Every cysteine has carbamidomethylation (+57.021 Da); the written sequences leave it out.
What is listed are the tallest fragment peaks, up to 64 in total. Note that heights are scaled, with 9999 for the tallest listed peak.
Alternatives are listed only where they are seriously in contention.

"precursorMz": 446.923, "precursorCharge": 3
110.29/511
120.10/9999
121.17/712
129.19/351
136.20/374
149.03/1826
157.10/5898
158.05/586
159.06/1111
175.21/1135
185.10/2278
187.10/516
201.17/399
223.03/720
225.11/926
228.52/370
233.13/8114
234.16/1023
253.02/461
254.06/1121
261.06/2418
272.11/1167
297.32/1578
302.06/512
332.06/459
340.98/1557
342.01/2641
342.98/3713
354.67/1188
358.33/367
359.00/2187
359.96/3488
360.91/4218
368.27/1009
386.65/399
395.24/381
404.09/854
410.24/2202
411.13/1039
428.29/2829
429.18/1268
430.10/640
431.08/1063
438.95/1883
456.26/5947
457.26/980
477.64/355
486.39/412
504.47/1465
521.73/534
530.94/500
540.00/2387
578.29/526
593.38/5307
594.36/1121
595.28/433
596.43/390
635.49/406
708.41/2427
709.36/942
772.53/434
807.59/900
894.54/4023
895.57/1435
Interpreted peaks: y1 at 175.21, y4 at 456.26, y5 at 593.38, y5++ at 297.32, y6 at 708.41, y6++ at 354.67, y7 at 807.59, y7++ at 404.09, y8 at 894.54, y9++ at 504.47, y10++ at 540.00, b2 at 261.06, b3 at 332.06, y1-H2O at 157.10, y7-H2O++ at 395.24, y10-H2O++ at 530.94, a2 at 233.13, imm(F) at 120.10, y4 M+1 at 457.26, y5 M+1 at 594.36, y6 M+1 at 709.36, y8 M+1 at 895.57
Sequence: FLAISVDHPLAR
Match confidence: 0.99
Close rivals: none
Mods: none
Molecular formula: C62H99N17O16
Explained intensity: 55%
Protein: Leucine--tRNA ligase (leuS, A0A2N9AUK5)
Precursor neutral mass: 1337.747 Da
Residues whose order the peaks leave open: F1-L2, P9-A11

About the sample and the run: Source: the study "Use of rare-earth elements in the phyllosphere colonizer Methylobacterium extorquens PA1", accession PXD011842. Source species: Methylorubrum extorquens PA1. Sample details: strain: PA1; material: bacterial cells. Digested with trypsin. Fragment spectra were generated by HCD and measured on Orbitrap Fusion. MS2 resolution: low (0.5 m/z tolerance).